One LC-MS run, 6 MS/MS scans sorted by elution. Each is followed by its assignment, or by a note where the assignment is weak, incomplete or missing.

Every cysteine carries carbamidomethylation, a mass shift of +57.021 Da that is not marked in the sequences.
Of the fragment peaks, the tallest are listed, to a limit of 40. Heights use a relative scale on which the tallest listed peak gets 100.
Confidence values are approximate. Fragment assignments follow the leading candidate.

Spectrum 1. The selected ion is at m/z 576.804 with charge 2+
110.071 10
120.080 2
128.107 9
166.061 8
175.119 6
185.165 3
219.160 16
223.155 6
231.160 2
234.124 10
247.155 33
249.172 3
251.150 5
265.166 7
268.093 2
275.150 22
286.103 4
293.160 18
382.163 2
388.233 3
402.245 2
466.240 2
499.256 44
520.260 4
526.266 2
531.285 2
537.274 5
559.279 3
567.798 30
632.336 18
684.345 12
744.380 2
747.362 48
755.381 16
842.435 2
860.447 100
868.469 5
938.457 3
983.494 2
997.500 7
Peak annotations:
y1	175.119
y3	402.245
y4	531.285
y5	632.336
y6	747.362
y7	860.447
y8	997.500
y8^2	499.256
b2	293.160
y7-H2O	842.435
b2-H2O	275.150
b3-H2O	388.233
a1	128.107
a2	265.166
precursor-H2O^2	567.798
internal HI-CO	223.155
internal HI	251.150
immonium H	110.071
Hits:
1. [+42.0106]-LHIDTENLR 0.99

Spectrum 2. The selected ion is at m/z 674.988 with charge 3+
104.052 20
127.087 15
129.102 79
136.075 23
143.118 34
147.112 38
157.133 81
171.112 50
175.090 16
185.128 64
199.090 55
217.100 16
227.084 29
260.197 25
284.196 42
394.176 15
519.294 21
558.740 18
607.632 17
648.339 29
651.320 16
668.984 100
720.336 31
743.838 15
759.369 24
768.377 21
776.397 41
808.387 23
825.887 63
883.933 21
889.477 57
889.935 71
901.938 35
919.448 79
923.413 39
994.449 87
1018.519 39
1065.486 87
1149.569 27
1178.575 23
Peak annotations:
y1	147.112
y2	260.197
y4	519.294
y5	648.339
y6	776.397
y7	889.477
y8	1018.519
y9	1149.569
y12^2	768.377
y13^2	825.887
y14^2	889.935
y1-H2O	129.102
y6-NH3	759.369
b2-H2O	227.084
b9-H2O^2	558.740
b12-H2O^2	743.838
a2	217.100
precursor-H2O^3	668.984
immonium M	104.052
Hits:
1. [+42.0106]-AMKDEEKMELQEMQLK 0.50
2. [+42.0106]-AMKDEEKMEIQEMQLK 0.50
Leucine and isoleucine cannot be told apart here.

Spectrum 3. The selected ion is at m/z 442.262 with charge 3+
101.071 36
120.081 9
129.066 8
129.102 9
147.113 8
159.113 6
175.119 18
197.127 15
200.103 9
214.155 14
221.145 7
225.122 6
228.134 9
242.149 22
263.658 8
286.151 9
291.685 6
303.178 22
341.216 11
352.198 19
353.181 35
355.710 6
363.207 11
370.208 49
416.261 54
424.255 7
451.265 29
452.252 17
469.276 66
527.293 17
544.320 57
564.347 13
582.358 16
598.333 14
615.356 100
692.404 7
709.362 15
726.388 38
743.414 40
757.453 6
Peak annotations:
y1	175.119
y2	303.178
y3	416.261
y4	544.320
y5	615.356
y6	743.414
b2	242.149
b3	370.208
b4	469.276
b5	582.358
y2-NH3	286.151
y4-NH3	527.293
y5-NH3	598.333
y6-NH3	726.388
b2-NH3	225.122
b3-H2O	352.198
b3-NH3	353.181
b4-H2O	451.265
b4-NH3	452.252
b5-H2O	564.347
b6-H2O	692.404
a1	101.071
a2	214.155
internal QA	200.103
internal QV	228.134
internal IQV	341.216
Hits:
1. QIQVLQAQLQR 0.99

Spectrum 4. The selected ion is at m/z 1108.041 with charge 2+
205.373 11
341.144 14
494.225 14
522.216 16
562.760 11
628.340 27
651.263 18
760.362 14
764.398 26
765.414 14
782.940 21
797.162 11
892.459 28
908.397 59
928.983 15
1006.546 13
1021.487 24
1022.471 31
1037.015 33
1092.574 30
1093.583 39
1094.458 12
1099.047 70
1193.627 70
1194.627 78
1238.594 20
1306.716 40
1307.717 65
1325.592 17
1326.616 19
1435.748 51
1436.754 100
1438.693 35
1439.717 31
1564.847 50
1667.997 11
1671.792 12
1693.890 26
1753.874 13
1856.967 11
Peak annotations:
y6	764.398
y8	1006.546
y9	1093.583
y10	1194.627
y11	1307.717
y12	1436.754
y13	1564.847
y13^2	782.940
y14	1693.890
y15	1856.967
y15^2	928.983
y17^2	1037.015
b5	522.216
b6	651.263
b8	908.397
b9	1021.487
b4-H2O	341.144
precursor-H2O^2	1099.047
Hits:
1. AASEYEKEITSLQ[+0.9840]NSFQLR 0.35
2. AASEYEKEITSLQNSFQ[+0.9840]LR 0.30
3. AASEYEKEITSLQN[+0.9840]SFQLR 0.25
These differ only in where the modification sits.

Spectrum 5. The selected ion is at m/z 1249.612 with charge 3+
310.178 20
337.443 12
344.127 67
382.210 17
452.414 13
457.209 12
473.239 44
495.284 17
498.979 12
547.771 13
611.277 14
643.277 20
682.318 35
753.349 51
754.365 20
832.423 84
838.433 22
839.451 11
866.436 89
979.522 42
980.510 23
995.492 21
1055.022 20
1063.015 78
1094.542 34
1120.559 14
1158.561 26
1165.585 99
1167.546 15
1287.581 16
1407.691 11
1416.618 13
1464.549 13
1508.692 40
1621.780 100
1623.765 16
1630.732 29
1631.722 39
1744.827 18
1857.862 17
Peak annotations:
y2	310.178
y3	473.239
y6	832.423
y7	995.492
y8	1158.561
y9	1287.581
y12	1630.732
y14	1857.862
y17^2	1063.015
b6	611.277
b7	682.318
b8	753.349
b9	866.436
b10	979.522
b11	1094.542
b11^2	547.771
b12	1165.585
b15	1508.692
b16	1621.780
internal PMD	344.127
internal PGLN	382.210
internal PMDI	457.209
y12 M+1	1631.722
Hits:
1. HLDSSAAAIIDAPMDIPGLNLSQQEYYPYVYYK isolated at M+1 0.90

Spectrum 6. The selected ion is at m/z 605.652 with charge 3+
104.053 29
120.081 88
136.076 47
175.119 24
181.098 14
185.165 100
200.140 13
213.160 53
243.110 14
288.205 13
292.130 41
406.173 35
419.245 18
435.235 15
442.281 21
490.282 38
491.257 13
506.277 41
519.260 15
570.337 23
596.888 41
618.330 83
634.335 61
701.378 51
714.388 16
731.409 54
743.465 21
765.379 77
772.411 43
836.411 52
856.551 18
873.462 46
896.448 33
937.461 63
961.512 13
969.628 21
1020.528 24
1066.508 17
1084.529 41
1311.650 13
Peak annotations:
y1	175.119
y2	288.205
y3	435.235
y4	506.277
y5	634.335
y6	765.379
y7	836.411
y8	937.461
y9	1084.529
y11	1311.650
b2	213.160
b5	618.330
b6	731.409
y4-CH4SO	442.281
y5-CH4SO	570.337
y6-CH4SO	701.378
y7-CH4SO	772.411
y8-CH4SO	873.462
y9-CH4SO	1020.528
y9-H2O	1066.508
b6-NH3	714.388
b8-H2O	961.512
a2	185.165
internal QN	243.110
internal YQ	292.130
internal YQN	406.173
internal YQNI	519.260
immonium M	104.053
immonium F	120.081
immonium Y	136.076
Hits:
1. LVYQNIFTAMQAM[+15.9949]IR 0.85

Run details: The material is from Homo sapiens. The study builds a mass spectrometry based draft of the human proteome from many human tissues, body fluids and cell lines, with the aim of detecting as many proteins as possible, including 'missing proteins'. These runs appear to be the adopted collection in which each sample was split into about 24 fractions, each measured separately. The digesting enzyme was trypsin. Fragmentation was done with HCD.